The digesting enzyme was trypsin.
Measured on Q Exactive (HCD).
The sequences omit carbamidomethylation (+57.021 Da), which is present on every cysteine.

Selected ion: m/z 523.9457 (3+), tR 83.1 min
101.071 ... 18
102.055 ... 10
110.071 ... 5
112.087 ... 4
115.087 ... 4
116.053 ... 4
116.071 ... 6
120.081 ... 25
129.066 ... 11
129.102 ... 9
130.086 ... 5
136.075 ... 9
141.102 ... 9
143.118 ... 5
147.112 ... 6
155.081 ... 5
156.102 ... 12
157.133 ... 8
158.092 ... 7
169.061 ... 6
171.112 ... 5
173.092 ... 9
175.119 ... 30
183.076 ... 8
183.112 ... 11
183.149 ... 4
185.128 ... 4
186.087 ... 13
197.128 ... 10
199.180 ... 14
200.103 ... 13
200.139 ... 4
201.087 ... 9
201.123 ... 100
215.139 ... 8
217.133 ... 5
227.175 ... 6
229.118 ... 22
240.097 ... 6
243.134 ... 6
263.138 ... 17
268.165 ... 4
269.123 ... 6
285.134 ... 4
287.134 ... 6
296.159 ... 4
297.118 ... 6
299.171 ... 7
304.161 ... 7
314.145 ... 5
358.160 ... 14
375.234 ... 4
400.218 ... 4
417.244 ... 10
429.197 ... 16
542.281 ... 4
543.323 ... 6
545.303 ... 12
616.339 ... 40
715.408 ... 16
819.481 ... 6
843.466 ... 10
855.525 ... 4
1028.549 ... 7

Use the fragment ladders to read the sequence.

With a charge of 3+, the precursor at m/z 523.9457 amounts to 1568.815 Da as a neutral molecule.

y ions read from the C-terminal end; the starting point is water plus a proton (19.018):
y1 175.119: +156.101 = R
y2 304.161: +129.042 = E
y3 417.244: +113.083 = L/I
y4 545.303: +128.059 = Q
y5 616.339: +71.036 = A
y6 715.408: +99.069 = V
y7 843.466: +128.058 = Q
y9 1028.549: +185.083 = possibly A + N, or G + Q (order not shown)
Last y ion to MH+: 541.27 = a stretch of undetermined residues

Starting from a proton (1.007), the b series reads from the N-terminus:
b2 229.118: +228.111 = possibly D + L/I, or E + V, or M + P (order not shown)
b3 358.160: +129.042 = E
b4 429.197: +71.037 = A
b5 542.281: +113.084 = L/I

Combined: {228.111}EAL{185.083}QVAQLER. These steps give only the mass of each gap. L = Leu or Ile.

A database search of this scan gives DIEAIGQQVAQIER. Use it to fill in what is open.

228.111: DI, 228.111 by calculation
185.083: GQ, 185.080 by calculation
The whole peptide comes to 1568.816 Da, against 1568.815 measured.

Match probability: 99%
Fragment matches:
101.071 Q immonium
102.055 E immonium
112.087 R-NH3 immonium
143.118 internal IG-CO
157.133 internal AI-CO
158.092 y1-NH3
171.112 internal IG
173.092 internal EA-CO
175.119 y1
183.076 internal EA-H2O
185.128 internal AI
186.087 internal GQ
200.103 internal AQ
201.087 internal EA
201.123 a2
215.139 internal IE-CO
229.118 b2
243.134 internal IE
287.134 y2-NH3
299.171 internal IGQ
304.161 y2
314.145 internal GQQ
358.160 b3
400.218 y3-NH3
417.244 y3
429.197 b4
542.281 b5
545.303 y4
616.339 y5
715.408 y6
843.466 y7
1028.549 y9